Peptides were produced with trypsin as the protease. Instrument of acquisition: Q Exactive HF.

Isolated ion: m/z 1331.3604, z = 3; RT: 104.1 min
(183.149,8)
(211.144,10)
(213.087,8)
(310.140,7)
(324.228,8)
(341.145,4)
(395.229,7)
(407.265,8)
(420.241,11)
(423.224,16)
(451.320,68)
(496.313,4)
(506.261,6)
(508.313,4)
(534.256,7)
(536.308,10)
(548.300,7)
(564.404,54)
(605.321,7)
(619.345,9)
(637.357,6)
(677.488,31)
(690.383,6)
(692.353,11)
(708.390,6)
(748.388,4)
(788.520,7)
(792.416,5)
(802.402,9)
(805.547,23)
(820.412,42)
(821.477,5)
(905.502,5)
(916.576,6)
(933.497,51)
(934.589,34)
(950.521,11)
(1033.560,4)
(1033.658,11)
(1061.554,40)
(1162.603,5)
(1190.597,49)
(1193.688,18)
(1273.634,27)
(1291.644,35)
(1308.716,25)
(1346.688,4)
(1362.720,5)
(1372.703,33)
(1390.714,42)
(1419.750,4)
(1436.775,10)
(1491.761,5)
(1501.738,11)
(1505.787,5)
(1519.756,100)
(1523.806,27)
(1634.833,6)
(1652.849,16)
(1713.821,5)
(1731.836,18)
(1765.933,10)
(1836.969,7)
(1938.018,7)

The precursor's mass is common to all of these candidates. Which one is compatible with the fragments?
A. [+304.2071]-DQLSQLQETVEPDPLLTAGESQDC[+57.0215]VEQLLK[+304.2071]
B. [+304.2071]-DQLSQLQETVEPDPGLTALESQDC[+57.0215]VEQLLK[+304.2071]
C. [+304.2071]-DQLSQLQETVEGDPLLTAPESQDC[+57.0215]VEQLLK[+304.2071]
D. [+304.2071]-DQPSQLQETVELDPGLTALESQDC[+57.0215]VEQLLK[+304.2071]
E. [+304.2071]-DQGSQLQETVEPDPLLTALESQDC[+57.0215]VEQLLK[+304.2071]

E fits best. Series b and y, matched ions: 14 for A, 17 for B, 14 for C, 16 for D and 26 for E.

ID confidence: 0.99
What each peak is:
internal PL-CO: 183.149
internal PL: 211.144
internal PD: 213.087
internal PDP: 310.140
internal PLL: 324.228
b1+: 420.241
internal PDPL: 423.224
y1+: 451.320
internal PLLTA: 496.313
internal PDPLL: 536.308
b2+: 548.300
y2+: 564.404
b3+: 605.321
internal PDPLLT: 637.357
y3+: 677.488
b4+: 692.353
y4-NH3+: 788.520
a5+: 792.416
b5-H2O+: 802.402
y4+: 805.547
b5+: 820.412
a6+: 905.502
y5-H2O+: 916.576
b6+: 933.497
y5+: 934.589
a7+: 1033.560
y6+: 1033.658
b7+: 1061.554
a8+: 1162.603
b8+: 1190.597
y7+: 1193.688
b9-H2O+: 1273.634
b9+: 1291.644
y8+: 1308.716
a10+: 1362.720
b10-H2O+: 1372.703
b10+: 1390.714
y9-NH3+: 1419.750
y9+: 1436.775
a11+: 1491.761
b11-H2O+: 1501.738
y10-H2O+: 1505.787
b11+: 1519.756
y10+: 1523.806
y11-H2O+: 1634.833
y11+: 1652.849
b13-H2O+: 1713.821
b13+: 1731.836
y12+: 1765.933
y13+: 1836.969
y14+: 1938.018